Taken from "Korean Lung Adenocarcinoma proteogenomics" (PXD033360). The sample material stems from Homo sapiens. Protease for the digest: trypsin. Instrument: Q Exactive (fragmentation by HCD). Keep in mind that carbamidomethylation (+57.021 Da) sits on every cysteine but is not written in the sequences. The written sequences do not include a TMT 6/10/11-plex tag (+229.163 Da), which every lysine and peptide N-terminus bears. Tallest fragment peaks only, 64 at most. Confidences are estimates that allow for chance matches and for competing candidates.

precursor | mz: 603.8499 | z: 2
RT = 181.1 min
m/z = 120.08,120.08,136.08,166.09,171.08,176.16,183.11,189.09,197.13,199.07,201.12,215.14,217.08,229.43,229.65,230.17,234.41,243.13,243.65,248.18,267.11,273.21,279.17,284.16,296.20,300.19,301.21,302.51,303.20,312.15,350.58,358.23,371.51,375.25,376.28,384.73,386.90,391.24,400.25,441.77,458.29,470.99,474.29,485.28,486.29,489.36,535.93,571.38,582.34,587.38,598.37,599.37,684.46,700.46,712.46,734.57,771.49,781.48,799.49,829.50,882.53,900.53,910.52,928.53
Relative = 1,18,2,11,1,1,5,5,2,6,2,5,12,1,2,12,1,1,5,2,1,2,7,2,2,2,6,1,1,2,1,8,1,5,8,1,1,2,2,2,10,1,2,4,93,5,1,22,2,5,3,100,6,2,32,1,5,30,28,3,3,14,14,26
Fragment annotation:
* 120.08 = imm(F)
* 166.09 = y1
* 183.11 = int. LS-H2O
* 189.09 = int. SE-CO
* 199.07 = int. SE-H2O
* 201.12 = int. LS
* 215.14 = int. EL-CO
* 217.08 = int. SE
* 230.17 = whole tag
* 243.13 = int. EL
* 273.21 = a1
* 279.17 = y2
* 301.21 = b1
* 358.23 = b2
* 458.29 = a3
* 486.29 = b3
* 571.38 = a4
* 582.34 = b4-NH3
* 599.37 = b4
* 684.46 = a5
* 712.46 = b5
* 771.49 = a6
* 781.48 = b6-H2O
* 799.49 = b6
* 900.53 = a7
* 910.52 = b7-H2O
* 928.53 = b7
ID: AGQLLSELF - tentative / AGQLISELF - doubtful